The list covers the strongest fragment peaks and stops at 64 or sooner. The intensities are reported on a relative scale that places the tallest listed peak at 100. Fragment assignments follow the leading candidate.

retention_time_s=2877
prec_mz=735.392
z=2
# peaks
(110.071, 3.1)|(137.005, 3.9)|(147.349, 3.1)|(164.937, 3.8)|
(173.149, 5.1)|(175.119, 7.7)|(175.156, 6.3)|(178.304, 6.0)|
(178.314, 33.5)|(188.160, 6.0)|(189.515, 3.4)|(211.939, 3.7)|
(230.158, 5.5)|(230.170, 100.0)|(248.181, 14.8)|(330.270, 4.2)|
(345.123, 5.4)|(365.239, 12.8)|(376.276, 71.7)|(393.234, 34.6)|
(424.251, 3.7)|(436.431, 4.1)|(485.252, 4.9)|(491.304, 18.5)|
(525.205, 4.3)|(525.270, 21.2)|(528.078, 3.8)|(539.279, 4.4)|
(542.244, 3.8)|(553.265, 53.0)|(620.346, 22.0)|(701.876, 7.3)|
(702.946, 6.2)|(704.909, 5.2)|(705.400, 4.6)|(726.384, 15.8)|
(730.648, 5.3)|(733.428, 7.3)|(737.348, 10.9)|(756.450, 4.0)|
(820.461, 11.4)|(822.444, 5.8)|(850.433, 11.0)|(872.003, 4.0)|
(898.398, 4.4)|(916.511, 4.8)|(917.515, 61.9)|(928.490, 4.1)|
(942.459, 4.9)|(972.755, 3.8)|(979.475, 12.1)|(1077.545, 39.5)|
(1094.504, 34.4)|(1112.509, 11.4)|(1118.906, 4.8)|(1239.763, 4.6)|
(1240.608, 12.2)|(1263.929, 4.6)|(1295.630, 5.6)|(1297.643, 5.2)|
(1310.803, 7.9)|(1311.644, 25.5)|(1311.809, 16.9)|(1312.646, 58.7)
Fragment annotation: {"376.276": "y1 +K[TMT6plex]", "491.304": "y2 +D", "620.346": "y3 +E", "733.428": "y4 +I", "820.461": "y5 +S", "917.515": "y6 +P", "1077.545": "y7 +C[Carbamidomethyl]", "539.279": "y7 2+", "393.234": "b1 +[TMT6plex]-Y", "553.265": "b2 +C[Carbamidomethyl]", "737.348": "b4 +PS", "850.433": "b5 +I", "979.475": "b6 +E", "1094.504": "b7 +D", "365.239": "a1", "525.270": "a2", "822.444": "a5", "726.384": "prec-H2O 2+", "345.123": "int(C[Carbamidomethyl]PS)", "542.244": "int(PSIED)", "230.170": "whole tag"}
Potential peptides:
1. [TMT6plex]-YC[Carbamidomethyl]PSIEDK[TMT6plex] (99%)
Modifications: a TMT 6/10/11-plex tag on the N-terminus, carbamidomethylation on C2 and a TMT 6/10/11-plex tag on K8
Share of listed intensity explained: 62%
Bonds covered: 7 of 7
Neutral mass: 1468.769 Da
Stretches of unproven order: none

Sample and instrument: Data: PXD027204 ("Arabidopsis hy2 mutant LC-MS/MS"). The material is from Arabidopsis thaliana. Conditions of this sample: strain: Col-4; material: seedlings; genotype: wild type; medium: half-strength Murashige and Skoog, 1% sucrose, agar; fraction: 5. The protease here was trypsin. Spectra were recorded on Orbitrap Fusion Lumos using HCD fragmentation.